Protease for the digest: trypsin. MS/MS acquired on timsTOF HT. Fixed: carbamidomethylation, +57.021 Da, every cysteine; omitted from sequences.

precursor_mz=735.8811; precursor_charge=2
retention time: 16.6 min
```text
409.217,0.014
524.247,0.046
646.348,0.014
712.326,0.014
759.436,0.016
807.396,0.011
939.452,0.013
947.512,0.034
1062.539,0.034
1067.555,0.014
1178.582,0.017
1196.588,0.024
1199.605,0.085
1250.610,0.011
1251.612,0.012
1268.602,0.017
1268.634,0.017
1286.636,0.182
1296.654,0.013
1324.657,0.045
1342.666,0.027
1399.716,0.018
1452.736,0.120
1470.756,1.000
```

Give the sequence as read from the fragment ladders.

With a charge of 2+, the precursor at m/z 735.8811 amounts to 1469.748 Da as a neutral molecule.

The y series is read from the C-terminus and starts from water plus a proton (19.018):
y? 646.348: +627.330 = a stretch that the mass alone does not identify
y? 759.436: +113.088 = L/I
y? 947.512: +188.076 = a gap that fits G + M, or S + T (order open)
y? 1062.539: +115.027 = D
y? 1199.605: +137.066 = H
y? 1286.636: +87.031 = S
y? 1399.716: +113.080 = L/I
Delta (MH+ - last y): 71.04 = A

b series, read from the N-terminus, beginning at a proton (1.007):
b? 409.217: +408.210 = a stretch that the mass alone does not identify
b? 524.247: +115.030 = D
b? 712.326: +188.079 = a gap that fits G + M, or S + T (order open)
b? 939.452: +227.126 = a gap that fits A + R, or L/I + N, or Q + V (order open)
b? 1067.555: +128.103 = K
b? 1196.588: +129.033 = E
b? 1324.657: +128.069 = Q
MH+ minus water minus the last b ion: 128.09 = K

Between the cleavages of b 939.452 and y 646.348, by the precursor mass: 114.04 = N

The steps fix ALSHD[188.079]LNKEQK, where a mass stands for residues that they leave open. Mass does not tell L from I, so L stands for either.

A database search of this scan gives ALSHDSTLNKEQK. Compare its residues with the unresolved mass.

188.079 = ST (calculated 188.080)
Total: 1469.747 Da calculated, 1469.748 Da from the precursor.

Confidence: very high, 99%
Fragment annotation: 1470.756 = prec+; 1286.636 = y11+; 1199.605 = y10+; 524.247 = b5+; 1324.657 = b12+; 947.512 = y8+; 1062.539 = y9+; 1196.588 = b11+; 1399.716 = y12+; 1178.582 = b11-H2O+; 1268.634 = y11-H2O+; 759.436 = y6+; 646.348 = y5+; 712.326 = b7+; 1067.555 = b10+; 409.217 = b4+; 939.452 = b9+; 1296.654 = a12+; 807.396 = b8-H2O+